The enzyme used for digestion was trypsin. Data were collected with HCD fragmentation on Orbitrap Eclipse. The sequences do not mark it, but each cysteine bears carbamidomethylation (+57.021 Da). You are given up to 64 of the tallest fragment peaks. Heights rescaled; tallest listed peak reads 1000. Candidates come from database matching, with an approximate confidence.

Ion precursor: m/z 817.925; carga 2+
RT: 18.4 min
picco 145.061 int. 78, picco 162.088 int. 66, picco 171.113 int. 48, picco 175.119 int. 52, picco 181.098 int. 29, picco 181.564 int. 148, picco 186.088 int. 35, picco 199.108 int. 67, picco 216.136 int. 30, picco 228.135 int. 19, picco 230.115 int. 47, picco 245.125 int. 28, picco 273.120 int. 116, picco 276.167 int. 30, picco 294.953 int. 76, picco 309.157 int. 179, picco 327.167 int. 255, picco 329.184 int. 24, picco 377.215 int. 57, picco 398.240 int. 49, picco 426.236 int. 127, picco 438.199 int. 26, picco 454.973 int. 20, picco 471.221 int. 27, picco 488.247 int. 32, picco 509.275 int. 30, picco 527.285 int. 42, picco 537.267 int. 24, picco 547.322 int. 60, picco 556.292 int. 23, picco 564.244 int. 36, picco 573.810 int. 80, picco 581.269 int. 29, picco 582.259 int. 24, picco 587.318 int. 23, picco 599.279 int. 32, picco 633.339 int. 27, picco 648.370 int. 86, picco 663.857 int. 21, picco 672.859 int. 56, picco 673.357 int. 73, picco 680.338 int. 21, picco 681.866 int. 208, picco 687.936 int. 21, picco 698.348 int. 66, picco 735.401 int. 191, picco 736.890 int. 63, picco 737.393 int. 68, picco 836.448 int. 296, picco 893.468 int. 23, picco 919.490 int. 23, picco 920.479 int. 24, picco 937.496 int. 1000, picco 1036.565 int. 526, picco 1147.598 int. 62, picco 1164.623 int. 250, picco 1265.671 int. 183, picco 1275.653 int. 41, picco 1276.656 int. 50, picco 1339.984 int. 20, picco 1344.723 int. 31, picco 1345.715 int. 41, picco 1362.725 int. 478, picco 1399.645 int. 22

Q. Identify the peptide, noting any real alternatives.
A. SGQPTQVTTSTK(ac)TTR
Estimated confidence: 0.99
Competing matches: none in contention

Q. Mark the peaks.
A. y1+ = 175.119, y2+ = 276.167, y3+ = 377.215, y4+ = 547.322, y5+ = 648.370, y6+ = 735.401, y7+ = 836.448, y8+ = 937.496, y9+ = 1036.565, y10+ = 1164.623, y11+ = 1265.671, y11++ = 633.339, y12+ = 1362.725, y12++ = 681.866, b2+ = 145.061, b3+ = 273.120, b5+ = 471.221, b6+ = 599.279, b7+ = 698.348, b13++ = 680.338, y8-H2O+ = 919.490, y10-NH3+ = 1147.598, y10-H2O++ = 573.810, y12-H2O+ = 1344.723, y12-H2O++ = 672.859, y12-NH3++ = 673.357, y13-H2O++ = 736.890, b6-H2O+ = 581.269, a3+ = 245.125, int PT-CO = 171.113, int PT-H2O = 181.098, int GQ = 186.088, int PT = 199.108, int QV = 228.135, int TQ = 230.115, int QPT-H2O = 309.157, int QPT = 327.167, int TQV = 329.184, int PTQV = 426.236, int PTQVT = 527.285, y13-H2O++ M+1 = 737.393

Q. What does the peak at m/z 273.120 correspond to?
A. That peak, m/z 273.120, is b3+: the first 3 residues (SGQ), charge 1+.